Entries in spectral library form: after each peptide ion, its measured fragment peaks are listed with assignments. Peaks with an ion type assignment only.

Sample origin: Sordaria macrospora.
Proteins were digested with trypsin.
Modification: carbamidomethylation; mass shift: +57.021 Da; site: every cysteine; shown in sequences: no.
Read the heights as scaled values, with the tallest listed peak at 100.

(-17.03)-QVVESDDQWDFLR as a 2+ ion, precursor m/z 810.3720
120.081 (14) (F immonium)
159.091 (8) (W immonium)
175.119 (33) (y1)
183.113 (5) (a2)
189.087 (3) (int(ES-CO))
199.072 (8) (int(ES-H2O))
201.124 (12) (int(VE-CO))
217.082 (4) (int(ES))
229.118 (32) (int(VE))
244.092 (3) (int(DQ))
282.180 (14) (a3)
288.202 (17) (y2)
310.175 (32) (b3)
316.150 (4) (int(VES))
435.271 (44) (y3)
439.216 (8) (b4)
446.151 (4) (int(SDDQ))
550.298 (40) (y4)
736.378 (51) (y5)
847.411 (11) (y6-NH3)
864.436 (32) (y6)
979.463 (42) (y7)
1070.432 (4) (b9)
1094.495 (44) (y8)
1163.503 (8) (y9-H2O)
1181.521 (100) (y9)
1310.568 (25) (y10)
Confidence: 99%

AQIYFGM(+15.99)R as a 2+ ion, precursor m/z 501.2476
86.097 (21) (L/I immonium)
120.081 (4) (F immonium)
136.076 (9) (Y immonium)
172.108 (4) (a2)
175.119 (7) (y1)
183.076 (40) (b2-NH3)
200.103 (100) (b2)
249.160 (5) (int(IY-CO))
277.154 (3) (int(IY))
313.187 (11) (b3)
315.176 (8) (y3-CH4SO)
379.174 (10) (y3)
462.245 (20) (y4-CH4SO)
526.245 (22) (y4)
625.308 (53) (y5-CH4SO)
689.306 (36) (y5)
738.393 (55) (y6-CH4SO)
802.393 (19) (y6)
Confidence: 99%

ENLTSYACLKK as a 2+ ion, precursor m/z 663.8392
102.055 (10) (a1)
129.102 (26) (y1-H2O)
130.086 (8) (y1-NH3)
147.113 (16) (y1)
187.143 (6) (int(LT-CO))
215.139 (8) (int(LT))
216.097 (7) (a2)
226.081 (40) (b2-H2O)
227.065 (5) (b2-NH3)
242.185 (5) (int(LK))
244.092 (65) (b2)
274.120 (6) (int(CL))
275.206 (15) (y2)
339.165 (18) (b3-H2O)
357.177 (13) (b3)
388.290 (8) (y3)
423.186 (10) (int(TSYA))
440.214 (18) (b4-H2O)
485.756 (8) (y8++)
542.294 (5) (y9++)
548.321 (15) (y4)
619.358 (26) (y5)
654.834 (18) (precursor-H2O++)
655.319 (5) (precursor-NH3++)
782.421 (40) (y6)
869.451 (90) (y7)
970.498 (100) (y8)
1083.582 (29) (y9)
Confidence: 99%

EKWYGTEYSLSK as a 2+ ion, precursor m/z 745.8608
129.102 (100) (y1-H2O)
130.086 (6) (y1-NH3)
136.075 (6) (Y immonium)
147.112 (9) (y1)
159.091 (15) (W immonium)
216.134 (4) (y2-H2O)
234.145 (21) (y2)
240.134 (82) (b2-H2O)
258.144 (16) (b2)
347.227 (7) (y3)
426.213 (16) (b3-H2O)
434.260 (17) (y4)
444.224 (38) (b3)
451.182 (5) (int(YGTE))
589.280 (5) (b4-H2O)
597.324 (16) (y5)
607.285 (8) (b4)
681.336 (4) (y11++)
726.366 (10) (y6)
736.856 (11) (precursor-H2O++)
827.410 (12) (y7)
866.428 (8) (y8-H2O)
884.434 (77) (y8)
1029.490 (10) (y9-H2O)
1047.500 (97) (y9)
1215.570 (8) (y10-H2O)
1233.579 (84) (y10)
Confidence: 99%

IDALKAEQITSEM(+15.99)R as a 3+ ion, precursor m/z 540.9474
175.119 (14) (y1)
187.072 (10) (int(DA))
201.123 (35) (a2)
229.118 (53) (b2)
242.186 (12) (int(LK))
258.157 (20) (y2-CH4SO)
300.155 (28) (b3)
322.154 (18) (y2)
384.260 (11) (int(ALKA))
451.197 (12) (y3)
474.231 (40) (y4-CH4SO)
538.230 (52) (y4)
572.804 (13) (y10-CH4SO++)
575.278 (94) (y5-CH4SO)
604.801 (21) (y10++)
639.275 (100) (y5)
688.362 (32) (y6-CH4SO)
696.861 (17) (y12++)
741.414 (12) (b7)
752.361 (30) (y6)
816.423 (17) (y7-CH4SO)
869.474 (46) (b8)
880.418 (18) (y7)
945.464 (31) (y8-CH4SO)
1009.464 (25) (y8)
1016.503 (66) (y9-CH4SO)
1080.502 (60) (y9)
1144.593 (11) (y10-CH4SO)
1328.716 (18) (y12-CH4SO)
1443.740 (32) (y13-CH4SO)
1507.732 (40) (y13)
Confidence: 99%